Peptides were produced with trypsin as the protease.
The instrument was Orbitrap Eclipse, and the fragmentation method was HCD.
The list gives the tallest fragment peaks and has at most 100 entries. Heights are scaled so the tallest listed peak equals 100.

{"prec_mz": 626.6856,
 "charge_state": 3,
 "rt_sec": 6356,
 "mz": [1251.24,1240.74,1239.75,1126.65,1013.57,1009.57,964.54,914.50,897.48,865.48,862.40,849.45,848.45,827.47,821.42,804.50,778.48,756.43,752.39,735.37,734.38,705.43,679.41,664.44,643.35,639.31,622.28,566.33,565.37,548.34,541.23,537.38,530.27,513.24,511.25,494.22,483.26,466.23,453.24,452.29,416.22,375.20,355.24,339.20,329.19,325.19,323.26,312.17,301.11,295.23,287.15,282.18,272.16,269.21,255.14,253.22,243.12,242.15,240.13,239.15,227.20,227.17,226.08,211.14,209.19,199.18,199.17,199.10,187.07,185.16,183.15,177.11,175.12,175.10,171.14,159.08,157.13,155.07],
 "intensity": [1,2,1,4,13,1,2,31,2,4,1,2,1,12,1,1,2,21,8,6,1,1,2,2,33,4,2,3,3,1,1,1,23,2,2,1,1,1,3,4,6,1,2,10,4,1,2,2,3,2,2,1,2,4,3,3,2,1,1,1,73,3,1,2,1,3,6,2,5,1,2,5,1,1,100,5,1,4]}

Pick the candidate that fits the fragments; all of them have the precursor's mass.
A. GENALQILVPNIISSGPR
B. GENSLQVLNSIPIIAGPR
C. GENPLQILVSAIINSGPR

C: GENPLQILVSAIINSGPR.

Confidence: near certain
Fragment annotation: 159.08 is a2, 175.12 is y1, 183.15 is internal-PL-CO, 187.07 is b2, 199.18 is internal-IL-CO, 211.14 is internal-PL, 227.17 is internal-IL, 242.15 is internal-LQ, 255.14 is y2-NH3, 272.16 is internal-SAI, 301.11 is b3, 312.17 is y3-NH3, 325.19 is internal-NPL, 329.19 is y3, 339.20 is internal-PLQ, 355.24 is internal-LQI, 416.22 is y4, 452.29 is internal-PLQI, 453.24 is internal-NPLQ, 483.26 is a5, 494.22 is b5-NH3, 511.25 is b5, 513.24 is y5-NH3, 530.27 is y5, 565.37 is internal-PLQIL, 622.28 is b6-NH3, 639.31 is b6, 643.35 is y6, 664.44 is internal-PLQILV, 734.38 is b7-H2O, 735.37 is b7-NH3, 752.39 is b7, 756.43 is y7, 827.47 is y8, 848.45 is b8-NH3, 865.48 is b8, 897.48 is y9-NH3, 914.50 is y9, 964.54 is b9, 1013.57 is y10, 1126.65 is y11, 1239.75 is y12, 1240.74 is y12 isotope